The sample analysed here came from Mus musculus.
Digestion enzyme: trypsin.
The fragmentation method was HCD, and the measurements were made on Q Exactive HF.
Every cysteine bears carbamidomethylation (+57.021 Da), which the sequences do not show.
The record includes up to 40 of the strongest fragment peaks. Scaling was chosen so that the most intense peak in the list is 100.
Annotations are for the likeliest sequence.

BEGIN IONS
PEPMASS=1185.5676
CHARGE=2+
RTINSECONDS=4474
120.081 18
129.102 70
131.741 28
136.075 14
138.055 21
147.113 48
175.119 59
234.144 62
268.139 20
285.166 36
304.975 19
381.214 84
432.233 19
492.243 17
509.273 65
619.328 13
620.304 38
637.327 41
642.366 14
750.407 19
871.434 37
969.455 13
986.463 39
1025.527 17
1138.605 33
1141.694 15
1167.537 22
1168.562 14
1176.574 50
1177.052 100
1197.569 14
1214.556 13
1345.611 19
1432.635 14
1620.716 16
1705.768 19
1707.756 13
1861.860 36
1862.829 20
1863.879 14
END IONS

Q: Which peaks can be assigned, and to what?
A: 147.113 y1; 234.144 y2; 381.214 y3; 509.273 y4; 637.327 y5; 750.407 y6; 1025.527 y9; 285.166 b2; 432.233 b3; 642.366 b5; 871.434 b8; 986.463 b9; 1214.556 b11; 1345.611 b12; 1432.635 b13; 1620.716 b15; 1861.860 b17; 129.102 y1-H2O; 492.243 y4-NH3; 619.328 y5-H2O; 620.304 y5-NH3; 268.139 b2-NH3; 969.455 b9-NH3; 1197.569 b11-NH3; 1176.574 parent-H2O++; 1177.052 parent-NH3++; 120.081 immonium F

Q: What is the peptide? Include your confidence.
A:
1) QRFPLGGDDEVMSSTLQQFSK [99%]

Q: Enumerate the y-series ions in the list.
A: y1, y2, y3, y4, y5, y6 and y9.

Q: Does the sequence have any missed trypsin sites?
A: Number missed: 1, directly after R2.

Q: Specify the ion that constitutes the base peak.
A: The ion at m/z 1177.052 is parent-NH3++, corresponding to the whole peptide after loss of ammonia.